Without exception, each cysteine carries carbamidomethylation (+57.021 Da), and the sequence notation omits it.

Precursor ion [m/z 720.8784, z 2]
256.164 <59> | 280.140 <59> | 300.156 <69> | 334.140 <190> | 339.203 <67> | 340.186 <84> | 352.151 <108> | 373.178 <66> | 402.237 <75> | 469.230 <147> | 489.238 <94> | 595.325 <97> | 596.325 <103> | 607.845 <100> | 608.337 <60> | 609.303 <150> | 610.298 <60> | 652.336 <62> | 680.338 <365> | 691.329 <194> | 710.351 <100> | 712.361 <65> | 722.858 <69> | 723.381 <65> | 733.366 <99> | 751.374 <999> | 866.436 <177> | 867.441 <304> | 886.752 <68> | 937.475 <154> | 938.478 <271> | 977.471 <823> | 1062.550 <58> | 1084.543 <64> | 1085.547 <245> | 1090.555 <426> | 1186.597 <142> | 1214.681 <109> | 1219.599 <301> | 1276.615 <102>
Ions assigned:
ion	m/z
y5	595.325
y6	710.351
y8	866.436
y9	937.475
y10	1084.543
b3	256.164
b4-H2O	339.203
b12-H2O	1085.547
parent-NH3^2+	712.361
Top candidate: AALTFAGVDGVTYR
Match probability: 0.90
Alternative assignments: none
Mods: none
Chemical formula: C65H101N17O20
Calculated monoisotopic mass: 1439.7409 Da
Matched intensity: 15%
Backbone bonds with an ion: 6 of 13
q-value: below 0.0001
Source protein: Chromosome segregation protein SMC (MXAN_3550, Q1D6I0)
Precursor neutral mass: 1439.742 Da

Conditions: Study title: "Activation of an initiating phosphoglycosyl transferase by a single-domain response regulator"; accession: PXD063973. This sample is of Myxococcus xanthus DK 1622 origin. Recorded for this sample: strain: DK1622 background; material: cells. Proteins were cut into peptides with trypsin. Fragmentation by HCD; spectra measured on Orbitrap Exploris 480.